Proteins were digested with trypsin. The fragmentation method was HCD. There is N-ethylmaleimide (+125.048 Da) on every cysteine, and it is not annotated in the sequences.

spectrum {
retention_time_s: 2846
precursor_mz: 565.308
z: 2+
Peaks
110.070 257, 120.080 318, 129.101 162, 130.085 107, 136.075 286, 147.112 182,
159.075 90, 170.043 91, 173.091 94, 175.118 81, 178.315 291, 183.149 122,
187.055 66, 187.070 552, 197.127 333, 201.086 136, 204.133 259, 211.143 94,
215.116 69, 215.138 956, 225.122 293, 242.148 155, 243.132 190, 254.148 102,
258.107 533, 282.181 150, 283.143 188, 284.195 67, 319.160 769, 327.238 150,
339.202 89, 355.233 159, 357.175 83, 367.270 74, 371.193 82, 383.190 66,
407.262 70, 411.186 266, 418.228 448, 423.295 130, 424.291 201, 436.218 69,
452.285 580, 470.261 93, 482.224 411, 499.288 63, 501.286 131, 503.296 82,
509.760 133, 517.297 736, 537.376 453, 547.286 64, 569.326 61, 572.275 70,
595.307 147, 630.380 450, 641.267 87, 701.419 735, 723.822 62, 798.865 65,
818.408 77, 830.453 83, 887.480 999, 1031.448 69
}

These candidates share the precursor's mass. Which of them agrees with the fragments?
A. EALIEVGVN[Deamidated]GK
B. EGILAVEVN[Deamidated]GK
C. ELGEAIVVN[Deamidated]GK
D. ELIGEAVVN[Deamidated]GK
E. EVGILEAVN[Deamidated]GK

Best fit: C
How many b and y ions does each candidate match? 5 for A, 6 for B, 10 for C, 7 for D and 4 for E.

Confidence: 99%
Labelled peaks: y1-18 (129.101), y1-17 (130.085), y1 (147.112), internal GE-28 (159.075), internal EA-28 (173.091), internal GE (187.070), internal EA (201.086), y2 (204.133), a2 (215.138), b2-18 (225.122), b2 (243.132), internal GEA (258.107), internal AIV (284.195), y3 (319.160), internal LGEA (371.193), b4-18 (411.186), y4 (418.228), b5-18 (482.224), y5 (517.297), b6-18 (595.307), y6 (630.380), y7 (701.419), y8 (830.453), y9 (887.480)